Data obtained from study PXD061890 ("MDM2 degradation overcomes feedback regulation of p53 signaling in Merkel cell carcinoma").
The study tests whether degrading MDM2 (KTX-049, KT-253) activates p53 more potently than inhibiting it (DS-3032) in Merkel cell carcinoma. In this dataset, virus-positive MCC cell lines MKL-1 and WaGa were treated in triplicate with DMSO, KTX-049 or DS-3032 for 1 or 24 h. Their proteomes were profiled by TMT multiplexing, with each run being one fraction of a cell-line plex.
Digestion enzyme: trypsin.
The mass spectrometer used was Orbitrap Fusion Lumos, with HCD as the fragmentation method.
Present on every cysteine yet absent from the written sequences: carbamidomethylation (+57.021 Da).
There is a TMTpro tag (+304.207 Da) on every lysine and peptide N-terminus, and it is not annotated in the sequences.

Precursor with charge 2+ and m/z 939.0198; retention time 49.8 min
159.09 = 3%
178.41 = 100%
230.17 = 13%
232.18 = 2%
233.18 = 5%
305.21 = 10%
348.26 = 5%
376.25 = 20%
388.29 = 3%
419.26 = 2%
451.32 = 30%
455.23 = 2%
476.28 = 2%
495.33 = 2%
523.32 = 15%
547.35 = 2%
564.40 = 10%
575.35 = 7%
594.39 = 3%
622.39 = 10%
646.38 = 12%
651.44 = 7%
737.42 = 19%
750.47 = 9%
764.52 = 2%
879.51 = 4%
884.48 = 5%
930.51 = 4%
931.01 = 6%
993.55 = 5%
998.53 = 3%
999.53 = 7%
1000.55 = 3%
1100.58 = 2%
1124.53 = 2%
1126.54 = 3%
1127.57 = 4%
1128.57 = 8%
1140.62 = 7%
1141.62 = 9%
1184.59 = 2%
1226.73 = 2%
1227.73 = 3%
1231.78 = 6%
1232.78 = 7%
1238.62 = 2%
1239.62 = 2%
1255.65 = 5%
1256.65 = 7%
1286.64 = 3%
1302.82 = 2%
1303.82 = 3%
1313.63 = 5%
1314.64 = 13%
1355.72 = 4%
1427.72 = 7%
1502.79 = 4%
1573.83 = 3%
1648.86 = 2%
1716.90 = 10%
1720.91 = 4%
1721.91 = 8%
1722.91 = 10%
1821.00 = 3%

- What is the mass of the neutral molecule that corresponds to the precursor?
  It comes to 1876.025 Da, via (m/z − 1.00728) × 2.

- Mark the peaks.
  451.32: y1 +K | 564.40: y2 +I | 750.47: y4 +GE | 879.51: y5 +E | 993.55: y6 +N | 1140.62: y7 +F | 1255.65: y8 +D | 376.25: b1 +A | 523.32: b2 +F | 622.39: b3 +V | 737.42: b4 +D | 884.48: b5 +F | 998.53: b6 +N | 1127.57: b7 +E | 1184.59: b8 +G | 1313.63: b9 +E | 1238.62: y8-NH3 | 348.26: a1 | 495.33: a2 | 594.39: a3 | 305.21: intact tag | 1141.62: y7 iso1 | 1239.62: y8-NH3 iso1 | 1256.65: y8 iso1

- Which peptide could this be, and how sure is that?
  AFVDFNEGEIK, probability 0.99
Another precursor seems to contribute: NGVAPGAQILSIK (2+), giving 476.28: b2 | 575.35: b3 | 646.38: b4 | 651.44: y3 | 764.52: y4